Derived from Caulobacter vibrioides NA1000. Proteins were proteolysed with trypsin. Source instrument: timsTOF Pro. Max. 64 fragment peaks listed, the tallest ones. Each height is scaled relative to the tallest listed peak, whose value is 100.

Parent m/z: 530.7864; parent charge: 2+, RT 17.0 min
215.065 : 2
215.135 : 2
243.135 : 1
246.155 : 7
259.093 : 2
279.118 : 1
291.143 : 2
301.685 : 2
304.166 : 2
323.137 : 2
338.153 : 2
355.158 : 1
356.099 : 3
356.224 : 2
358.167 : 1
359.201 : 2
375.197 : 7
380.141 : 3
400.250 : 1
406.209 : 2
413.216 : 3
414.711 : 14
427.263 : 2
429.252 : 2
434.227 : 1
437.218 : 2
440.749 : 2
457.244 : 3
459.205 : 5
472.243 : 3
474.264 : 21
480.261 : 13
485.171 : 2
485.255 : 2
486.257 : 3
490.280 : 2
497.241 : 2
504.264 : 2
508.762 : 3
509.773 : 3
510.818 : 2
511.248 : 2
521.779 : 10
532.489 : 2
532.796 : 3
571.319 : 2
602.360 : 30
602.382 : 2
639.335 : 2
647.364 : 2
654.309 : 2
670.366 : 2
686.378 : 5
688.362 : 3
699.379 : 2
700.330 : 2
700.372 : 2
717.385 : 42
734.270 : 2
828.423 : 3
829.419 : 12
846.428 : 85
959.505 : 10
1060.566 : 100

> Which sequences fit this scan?
  TLEDKVEAR (prob. 99%)

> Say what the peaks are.
y2 246.155; y3 375.197; y4 474.264; y5 602.360; y5(2+) 301.685; y6 717.385; y6(2+) 359.201; y7 846.428; y8 959.505; y8(2+) 480.261; b2 215.135; b4 459.205; b6 686.378; y3-17 358.167; y4-17 457.244; y6-18 699.379; y7-18 828.423; y7-18(2+) 414.711; precursor-18(2+) 521.779; precursor 1060.566; internal LE 243.135; internal LEDK 486.257

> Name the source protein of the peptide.
Lipoprotein (CCNA_03961, A0A0H3IZE7), residues 31 to 39.

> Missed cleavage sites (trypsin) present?
The peptide has 1, after K5.

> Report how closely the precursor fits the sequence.
That is an error of +2.1 ppm, since the calculated m/z is 530.7853.

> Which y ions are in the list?
y2, y3, y4, y5, y6, y7 and y8.